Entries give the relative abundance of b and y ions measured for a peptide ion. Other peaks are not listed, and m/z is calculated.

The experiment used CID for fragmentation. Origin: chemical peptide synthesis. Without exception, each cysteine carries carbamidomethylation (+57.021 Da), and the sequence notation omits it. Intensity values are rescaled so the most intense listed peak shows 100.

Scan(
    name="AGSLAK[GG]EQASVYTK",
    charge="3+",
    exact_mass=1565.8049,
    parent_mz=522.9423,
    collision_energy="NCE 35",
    ms2={
    216.098: (5, "b_3"),
    248.160: (5, "y_2"),
    255.650: (1, "y_4²⁺"),
    299.166: (3, "y_5²⁺"),
    321.682: (2, "b_6²⁺"),
    329.182: (12, "b_4"),
    334.684: (4, "y_6²⁺"),
    386.203: (13, "b_7²⁺"),
    398.714: (13, "y_7²⁺"),
    400.219: (18, "b_5"),
    411.224: (24, "y_3"),
    450.233: (20, "b_8²⁺"),
    463.235: (21, "y_8²⁺"),
    485.751: (31, "b_9²⁺"),
    510.292: (17, "y_4"),
    529.267: (2, "b_10²⁺"),
    578.801: (9, "b_11²⁺"),
    584.304: (65, "y_9²⁺"),
    597.324: (76, "y_5"),
    619.822: (100, "y_10²⁺"),
    642.357: (20, "b_6"),
    660.333: (6, "b_12²⁺"),
    668.361: (65, "y_6"),
    676.364: (37, "y_11²⁺"),
    710.857: (7, "b_13²⁺"),
    719.880: (31, "y_12²⁺"),
    748.391: (11, "y_13²⁺"),
    771.400: (9, "b_7"),
    796.420: (14, "y_7"),
    899.458: (3, "b_8"),
    925.463: (2, "y_8")
}
)

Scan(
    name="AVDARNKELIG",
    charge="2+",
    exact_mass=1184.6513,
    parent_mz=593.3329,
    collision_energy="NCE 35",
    ms2={
    171.113: (3, "b_2"),
    189.123: (3, "y_2"),
    286.140: (7, "b_3"),
    302.207: (2, "y_3"),
    357.177: (3, "b_4"),
    378.212: (3, "b_7²⁺"),
    415.248: (2, "y_7²⁺"),
    431.250: (2, "y_4"),
    442.733: (21, "b_8²⁺"),
    450.767: (73, "y_8²⁺"),
    499.275: (65, "b_9²⁺"),
    508.280: (19, "y_9²⁺"),
    513.278: (8, "b_5"),
    555.817: (100, "b_10²⁺"),
    557.814: (4, "y_10²⁺"),
    559.345: (3, "y_5"),
    627.321: (8, "b_6"),
    673.388: (3, "y_6"),
    755.416: (21, "b_7"),
    829.489: (2, "y_7"),
    884.458: (20, "b_8"),
    900.526: (3, "y_8"),
    997.543: (11, "b_9"),
    1015.553: (7, "y_9")
}
)

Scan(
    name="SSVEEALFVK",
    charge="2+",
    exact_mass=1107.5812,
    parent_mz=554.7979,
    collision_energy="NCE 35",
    ms2={
    175.071: (6, "b_2"),
    246.181: (10, "y_2"),
    274.140: (7, "b_3"),
    393.250: (55, "y_3"),
    403.182: (15, "b_4"),
    418.232: (3, "y_7²⁺"),
    467.766: (89, "y_8²⁺"),
    506.334: (30, "y_4"),
    511.282: (12, "y_9²⁺"),
    532.225: (27, "b_5"),
    577.371: (29, "y_5"),
    603.262: (13, "b_6"),
    706.413: (49, "y_6"),
    716.346: (27, "b_7"),
    835.456: (100, "y_7"),
    863.415: (15, "b_8"),
    934.524: (47, "y_8"),
    962.483: (28, "b_9"),
    1021.556: (1, "y_9")
}
)